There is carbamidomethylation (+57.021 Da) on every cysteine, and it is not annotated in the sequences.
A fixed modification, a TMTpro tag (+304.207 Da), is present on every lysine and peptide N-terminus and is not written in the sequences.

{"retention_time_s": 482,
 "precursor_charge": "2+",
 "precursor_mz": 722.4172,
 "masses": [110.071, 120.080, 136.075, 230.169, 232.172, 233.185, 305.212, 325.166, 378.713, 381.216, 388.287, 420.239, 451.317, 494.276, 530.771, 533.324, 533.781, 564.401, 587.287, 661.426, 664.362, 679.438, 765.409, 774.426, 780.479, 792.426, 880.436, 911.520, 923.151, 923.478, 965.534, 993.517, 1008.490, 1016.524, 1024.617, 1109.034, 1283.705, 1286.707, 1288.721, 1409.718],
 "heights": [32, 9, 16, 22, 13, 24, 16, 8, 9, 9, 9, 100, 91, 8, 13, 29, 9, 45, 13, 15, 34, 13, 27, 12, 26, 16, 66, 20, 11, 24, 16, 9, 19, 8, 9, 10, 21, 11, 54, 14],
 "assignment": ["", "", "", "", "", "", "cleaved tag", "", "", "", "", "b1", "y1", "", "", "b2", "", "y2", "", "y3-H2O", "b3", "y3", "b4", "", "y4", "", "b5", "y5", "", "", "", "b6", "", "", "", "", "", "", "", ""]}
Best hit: DLMTDLK (90%)
PTMs: only the fixed ones
Calculated monoisotopic mass: 1442.8300 Da
Mass error: -7.0 ppm
Backbone bonds with an ion: 6 of 6
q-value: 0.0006
Protein's organism: Homo sapiens
Precursor neutral mass: 1442.820 Da
Order not fixed by the main ion series: none

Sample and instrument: Material from Homo sapiens was analysed. Sample conditions: run type: fraction series; material: spinal cord tissue; extract: high-pH reversed-phase peptide fraction; fraction: 87. Protease: trypsin. Instrument used: Orbitrap Astral. Fragmentation used: HCD.